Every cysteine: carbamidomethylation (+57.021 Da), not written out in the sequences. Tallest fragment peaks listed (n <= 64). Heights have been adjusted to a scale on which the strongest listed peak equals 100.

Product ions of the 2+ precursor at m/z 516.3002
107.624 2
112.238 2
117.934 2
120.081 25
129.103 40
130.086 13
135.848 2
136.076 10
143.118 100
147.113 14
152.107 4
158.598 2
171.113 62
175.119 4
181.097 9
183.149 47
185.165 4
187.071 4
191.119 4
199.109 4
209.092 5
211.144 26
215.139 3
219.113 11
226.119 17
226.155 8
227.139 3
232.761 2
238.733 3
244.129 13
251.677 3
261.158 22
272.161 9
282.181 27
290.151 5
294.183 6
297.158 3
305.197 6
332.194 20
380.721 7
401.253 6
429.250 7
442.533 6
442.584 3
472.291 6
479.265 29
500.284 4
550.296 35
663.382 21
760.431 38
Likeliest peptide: GLTPLAFANK (0.99)
Modifications: none
Error: +4.6 ppm
Cleavages seen: 8 of 9
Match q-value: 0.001
Peptide ends: one end was not made by the enzyme
Order not shown by the fragments: G1-L2
Identified fragments:
Imm-F 120.081
y1-H2O 129.103
y1-NH3 130.086
a2 143.118
y1 147.113
b2 171.113
internal-TP-H2O 181.097
internal-PL-CO 183.149
internal-AF-CO 191.119
internal-TP 199.109
internal-PL 211.144
internal-LT 215.139
internal-AF 219.113
y2-NH3 244.129
y2 261.158
b3 272.161
internal-PLA 282.181
internal-AFA 290.151
y3 332.194
y7 2+ 380.721
internal-PLAF 429.250
y4 479.265
internal-PLAFA 500.284
y5 550.296
y6 663.382
y7 760.431

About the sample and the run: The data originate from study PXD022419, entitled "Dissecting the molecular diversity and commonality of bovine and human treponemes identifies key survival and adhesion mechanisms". Experimental condition: material: cell pellet. For digestion, trypsin was used. Data acquired on Q Exactive.